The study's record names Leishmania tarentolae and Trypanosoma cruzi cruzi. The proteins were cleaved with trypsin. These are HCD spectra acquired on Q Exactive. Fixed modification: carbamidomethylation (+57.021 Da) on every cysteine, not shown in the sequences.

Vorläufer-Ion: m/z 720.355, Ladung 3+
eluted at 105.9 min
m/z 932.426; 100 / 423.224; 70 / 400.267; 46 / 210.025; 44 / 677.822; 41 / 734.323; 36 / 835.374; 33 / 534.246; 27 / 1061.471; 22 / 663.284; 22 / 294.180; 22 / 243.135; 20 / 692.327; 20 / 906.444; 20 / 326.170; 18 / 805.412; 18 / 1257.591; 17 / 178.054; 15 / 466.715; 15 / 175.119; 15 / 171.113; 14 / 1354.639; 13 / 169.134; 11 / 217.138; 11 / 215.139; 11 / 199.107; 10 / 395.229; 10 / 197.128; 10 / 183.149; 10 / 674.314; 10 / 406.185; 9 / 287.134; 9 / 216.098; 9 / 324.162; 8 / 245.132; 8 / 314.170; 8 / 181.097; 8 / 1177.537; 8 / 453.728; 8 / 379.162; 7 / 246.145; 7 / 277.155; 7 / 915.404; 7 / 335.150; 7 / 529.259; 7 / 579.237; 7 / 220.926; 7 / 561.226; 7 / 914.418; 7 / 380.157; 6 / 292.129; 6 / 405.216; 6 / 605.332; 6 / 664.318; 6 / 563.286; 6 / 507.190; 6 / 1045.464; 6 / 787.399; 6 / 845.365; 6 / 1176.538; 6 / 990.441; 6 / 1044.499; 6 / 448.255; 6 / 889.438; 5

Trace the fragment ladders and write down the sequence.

Precursor at m/z 720.355 and 3+, hence neutral mass 2158.043 Da.

y ions: C-terminus first, starting mass water plus a proton (19.018):
y1 175.119: +156.101 = R
y2 335.150: +160.031 = C(+57.02)
y3 406.185: +71.035 = A
y4 534.246: +128.061 = Q
y5 663.284: +129.038 = E
y6 734.323: +71.039 = A
y7 835.374: +101.051 = T
y8 932.426: +97.052 = P
y9 1061.471: +129.045 = E
y11 1257.591: +196.120 = possibly P + V (order not shown)
y12 1354.639: +97.048 = P
Final y -> MH+: 804.41 = a gap of unknown composition

b series, read from the N-terminus, beginning at a proton (1.007):
b2 243.135: +242.128 = possibly E + L/I, or K + N (order not shown)
b3 314.170: +71.035 = A
b5 529.259: +215.089 = possibly N + T, or Q + S (order not shown)
b6 692.327: +163.068 = Y
b7 805.412: +113.085 = L/I

Putting the steps together: <gap 242.128>A<gap 215.089>YLP<gap 196.120>EPTAEQACR. This is not a full sequence. Any L could be I.

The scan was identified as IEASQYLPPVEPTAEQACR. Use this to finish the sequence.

242.128 Da is IE, whose residues add up to 242.127.
215.089 Da is SQ, whose residues add up to 215.091.
196.120 Da is PV, whose residues add up to 196.121.
Whole peptide: calculated 2158.036 Da, measured 2158.043.

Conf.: very high, 99%
Matched peaks: 932.426 is y8, 423.224 is internal PPVE, 677.822 is y12^2+, 734.323 is y6, 835.374 is y7, 534.246 is y4, 1061.471 is y9, 663.284 is y5, 294.180 is internal PPV, 243.135 is b2, 692.327 is b6, 326.170 is internal PVE, 805.412 is b7, 1257.591 is y11, 466.715 is y8^2+, 175.119 is y1, 171.113 is internal PT-CO, 1354.639 is y12, 169.134 is internal PV-CO, 215.139 is a2, 199.107 is internal PT, 197.128 is internal PV, 674.314 is b6-H2O, 406.185 is y3, 287.134 is internal ASQ, 216.098 is internal SQ, 314.170 is b3, 181.097 is internal PT-H2O, 379.162 is internal SQY, 277.155 is internal YL, 915.404 is y8-NH3, 335.150 is y2, 529.259 is b5, 914.418 is y8-H2O, 292.129 is internal QY, 405.216 is internal QYL, 787.399 is b7-H2O